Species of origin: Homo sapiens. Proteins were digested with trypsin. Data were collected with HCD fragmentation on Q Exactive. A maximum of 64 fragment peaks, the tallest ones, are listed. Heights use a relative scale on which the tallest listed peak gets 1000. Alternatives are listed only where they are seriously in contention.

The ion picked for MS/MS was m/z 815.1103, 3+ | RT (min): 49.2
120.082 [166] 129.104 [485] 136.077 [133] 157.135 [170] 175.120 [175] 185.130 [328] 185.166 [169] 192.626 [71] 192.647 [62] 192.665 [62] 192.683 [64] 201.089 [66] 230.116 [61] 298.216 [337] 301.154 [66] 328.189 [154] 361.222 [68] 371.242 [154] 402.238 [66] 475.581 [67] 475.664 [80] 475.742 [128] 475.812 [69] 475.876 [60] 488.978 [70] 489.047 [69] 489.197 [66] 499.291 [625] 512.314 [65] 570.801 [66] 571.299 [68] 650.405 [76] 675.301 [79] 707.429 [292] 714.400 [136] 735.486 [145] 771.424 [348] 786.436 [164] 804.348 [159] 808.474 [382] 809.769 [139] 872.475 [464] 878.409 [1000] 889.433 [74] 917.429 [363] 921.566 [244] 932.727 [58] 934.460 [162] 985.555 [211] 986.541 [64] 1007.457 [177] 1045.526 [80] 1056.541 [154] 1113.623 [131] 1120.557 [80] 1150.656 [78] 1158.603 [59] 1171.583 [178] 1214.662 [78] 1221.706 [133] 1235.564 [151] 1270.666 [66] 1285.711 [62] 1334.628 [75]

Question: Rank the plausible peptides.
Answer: KGDSSAEELKLATQLTGPVM[Oxidation]PVR (0.99)

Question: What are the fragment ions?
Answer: y_8 (872.475); y_8-CH4SO (808.474); b_9 (917.429); y_7 (771.424); y_7-CH4SO (707.429); y_9-CH4SO (921.566); y_9 (985.555); y_1 (175.120); b_15²⁺ (786.436); b_8 (804.348); y_3 (371.242); y_6 (714.400); y_12-CH4SO (1221.706); y_10 (1113.623); b_10 (1045.526); b_7 (675.301); y_11 (1214.662); y_6-CH4SO (650.405); a_9 (889.433); b_11-NH3²⁺ (571.299); b_3 (301.154); b_11-H2O²⁺ (570.801); y_12 (1285.711); b_11 (1158.603)

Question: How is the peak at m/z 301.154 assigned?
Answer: m/z 301.154 represents b_3, namely the first 3 residues (KGD), charge 1+.

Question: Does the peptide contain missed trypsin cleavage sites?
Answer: Missed cleavages: 2; C-terminal to K1 and K10.

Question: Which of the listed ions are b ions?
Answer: b3, b7, b8, b9, b10, b11 and b15.